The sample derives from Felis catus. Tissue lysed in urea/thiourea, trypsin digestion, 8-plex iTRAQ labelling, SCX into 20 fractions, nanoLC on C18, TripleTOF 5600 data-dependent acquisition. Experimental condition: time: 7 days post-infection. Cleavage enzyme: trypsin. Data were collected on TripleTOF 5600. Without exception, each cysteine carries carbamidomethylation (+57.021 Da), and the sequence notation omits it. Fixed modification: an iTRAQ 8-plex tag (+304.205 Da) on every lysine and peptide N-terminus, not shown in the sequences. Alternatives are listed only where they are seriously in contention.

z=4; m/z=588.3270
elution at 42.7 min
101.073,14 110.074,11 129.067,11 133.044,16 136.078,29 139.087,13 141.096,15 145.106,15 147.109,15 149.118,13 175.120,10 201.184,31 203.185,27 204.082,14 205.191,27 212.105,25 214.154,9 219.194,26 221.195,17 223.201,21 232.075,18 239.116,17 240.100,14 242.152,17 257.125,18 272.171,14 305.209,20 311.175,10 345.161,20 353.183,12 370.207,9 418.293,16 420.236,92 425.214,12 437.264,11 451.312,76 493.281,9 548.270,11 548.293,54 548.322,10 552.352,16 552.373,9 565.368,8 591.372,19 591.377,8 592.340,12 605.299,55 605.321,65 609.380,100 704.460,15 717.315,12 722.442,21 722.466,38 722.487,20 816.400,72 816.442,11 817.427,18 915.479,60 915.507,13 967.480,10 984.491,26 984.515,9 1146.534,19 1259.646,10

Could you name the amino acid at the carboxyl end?
K, lysine.

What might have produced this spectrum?
1) DQGPNVCALQQILGTK: 0.99

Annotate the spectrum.
451.312 y1; 552.373 y2; 609.380 y3; 722.466 y4; 420.236 b1; 548.293 b2; 605.321 b3; 816.400 b5; 915.479 b6; 1146.534 b8; 1259.646 b9; 591.377 y3-18; 704.460 y4-18; 816.442 y12-17(2+); 232.075 int CA; 370.207 int LQQ; 305.209 cleaved tag

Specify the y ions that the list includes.
y1, y2, y3 and y4.

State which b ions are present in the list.
b1, b2, b3, b5, b6, b8 and b9.

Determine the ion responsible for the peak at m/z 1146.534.
The signal at m/z 1146.534 corresponds to b8, namely the first 8 residues (DQGPNVCA), charge 1+.